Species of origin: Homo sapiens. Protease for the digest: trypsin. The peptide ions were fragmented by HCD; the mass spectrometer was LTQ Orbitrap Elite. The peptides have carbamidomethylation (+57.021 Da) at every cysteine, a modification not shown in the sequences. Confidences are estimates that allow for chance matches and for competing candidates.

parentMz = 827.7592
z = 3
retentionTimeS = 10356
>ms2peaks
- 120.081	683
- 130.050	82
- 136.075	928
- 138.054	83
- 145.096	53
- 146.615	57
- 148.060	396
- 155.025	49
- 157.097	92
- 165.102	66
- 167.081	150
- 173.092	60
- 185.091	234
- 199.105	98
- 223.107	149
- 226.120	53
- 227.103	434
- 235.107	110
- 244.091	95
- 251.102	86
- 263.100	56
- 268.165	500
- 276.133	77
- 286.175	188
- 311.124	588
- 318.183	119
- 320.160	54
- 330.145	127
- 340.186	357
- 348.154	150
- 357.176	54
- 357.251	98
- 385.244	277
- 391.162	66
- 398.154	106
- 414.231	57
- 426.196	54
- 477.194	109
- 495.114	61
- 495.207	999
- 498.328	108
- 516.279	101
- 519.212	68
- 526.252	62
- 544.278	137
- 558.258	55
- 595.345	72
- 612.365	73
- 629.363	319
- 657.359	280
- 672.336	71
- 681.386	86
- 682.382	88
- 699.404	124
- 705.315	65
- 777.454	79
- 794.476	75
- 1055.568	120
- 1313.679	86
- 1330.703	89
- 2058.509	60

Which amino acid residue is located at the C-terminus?
Glutamate (E).

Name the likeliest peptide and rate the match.
  ATLVLNSLQDFQPELFGLPSYE (99%)

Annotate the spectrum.
immonium F = 120.08, y1-H2O = 130.05, immonium Y = 136.08, a2 = 145.10, y1 = 148.06, internal PS-CO = 157.10, internal PS-H2O = 167.08, b2 = 173.09, internal PS = 185.09, internal PE-CO = 199.11, internal SY-CO = 223.11, internal QP = 226.12, internal PE = 227.10, internal DF-CO = 235.11, internal QD = 244.09, internal SY = 251.10, internal DF = 263.10, b3-H2O = 268.17, internal FQ = 276.13, b3 = 286.18, y2 = 311.12, internal LFG = 318.18, internal PSY-H2O = 330.15, internal PEL = 340.19, internal PSY = 348.15, internal LQD = 357.18, a4 = 357.25, b4 = 385.24, internal QDF = 391.16, y3 = 398.15, internal VLNS = 414.23, y4-H2O = 477.19, y4 = 495.21, b5 = 498.33, internal PELFG = 544.28, b6-NH3 = 595.35, b6 = 612.37, internal PELFGL = 657.36, b7-H2O = 681.39, b7-NH3 = 682.38, b7 = 699.40, b8-H2O = 794.48, b10 = 1055.57, b12-NH3 = 1313.68, b12 = 1330.70

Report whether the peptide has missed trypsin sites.
Count: 0.